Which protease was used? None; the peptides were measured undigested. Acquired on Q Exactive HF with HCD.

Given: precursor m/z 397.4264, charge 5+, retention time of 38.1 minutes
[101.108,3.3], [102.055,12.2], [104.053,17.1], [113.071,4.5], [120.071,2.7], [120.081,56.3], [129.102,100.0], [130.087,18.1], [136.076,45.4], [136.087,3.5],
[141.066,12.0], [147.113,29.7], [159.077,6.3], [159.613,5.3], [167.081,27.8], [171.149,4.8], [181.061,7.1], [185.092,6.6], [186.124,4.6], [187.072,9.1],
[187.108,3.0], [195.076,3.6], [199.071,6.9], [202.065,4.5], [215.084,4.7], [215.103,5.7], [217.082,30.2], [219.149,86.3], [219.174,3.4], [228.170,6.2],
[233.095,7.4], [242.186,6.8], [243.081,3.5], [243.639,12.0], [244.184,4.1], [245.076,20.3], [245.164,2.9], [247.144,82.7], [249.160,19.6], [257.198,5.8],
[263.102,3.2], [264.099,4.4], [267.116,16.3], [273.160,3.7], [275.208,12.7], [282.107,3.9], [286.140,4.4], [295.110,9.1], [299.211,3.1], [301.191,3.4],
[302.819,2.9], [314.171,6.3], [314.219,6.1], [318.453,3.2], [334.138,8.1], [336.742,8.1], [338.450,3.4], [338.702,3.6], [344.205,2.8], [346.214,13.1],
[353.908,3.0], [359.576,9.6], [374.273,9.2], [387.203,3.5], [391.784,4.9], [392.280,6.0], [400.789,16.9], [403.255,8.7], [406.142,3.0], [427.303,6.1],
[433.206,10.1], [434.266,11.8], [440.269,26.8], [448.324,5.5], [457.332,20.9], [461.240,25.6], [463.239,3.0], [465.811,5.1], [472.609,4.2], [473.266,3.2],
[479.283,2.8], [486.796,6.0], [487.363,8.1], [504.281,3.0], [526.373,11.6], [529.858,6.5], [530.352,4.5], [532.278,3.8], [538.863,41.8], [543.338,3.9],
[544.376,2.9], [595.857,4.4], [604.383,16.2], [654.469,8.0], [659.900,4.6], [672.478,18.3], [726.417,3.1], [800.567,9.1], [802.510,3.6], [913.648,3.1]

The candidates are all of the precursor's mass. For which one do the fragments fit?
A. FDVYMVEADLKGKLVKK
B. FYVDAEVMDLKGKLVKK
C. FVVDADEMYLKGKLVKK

Candidate C: FVVDADEMYLKGKLVKK. Matched b and y ions per candidate: 12 for A, 11 for B and 20 for C.

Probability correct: 0.99
Labelled peaks:
- 101.108: imm K
- 102.055: imm E
- 104.053: imm M
- 120.081: imm F
- 129.102: y1-H2O
- 130.087: y1-NH3
- 136.076: imm Y
- 147.113: y1
- 159.077: DA-CO internal
- 186.124: KG internal
- 187.072: DA internal
- 187.108: VD-CO internal
- 215.103: VD internal
- 217.082: DE-CO internal
- 219.149: a2
- 228.170: VK internal
- 242.186: LK internal
- 244.184: y4 2+
- 245.076: DE internal
- 247.144: b2
- 257.198: y2-H2O
- 267.116: MY-CO internal
- 275.208: y2
- 286.140: VDA internal
- 295.110: MY internal
- 314.171: VVD internal
- 314.219: KGK internal
- 336.742: y6 2+
- 346.214: b3
- 359.576: y9 3+
- 374.273: y3
- 392.280: y7-NH3 2+
- 400.789: y7 2+
- 403.255: y10 3+
- 427.303: LKGK internal
- 457.332: y8 2+
- 461.240: b4
- 487.363: y4
- 504.281: a5
- 530.352: y9-NH3 2+
- 532.278: b5
- 538.863: y9 2+
- 604.383: y10 2+
- 659.900: y11-H2O 2+
- 672.478: y6
- 726.417: y12 2+
- 800.567: y7
- 913.648: y8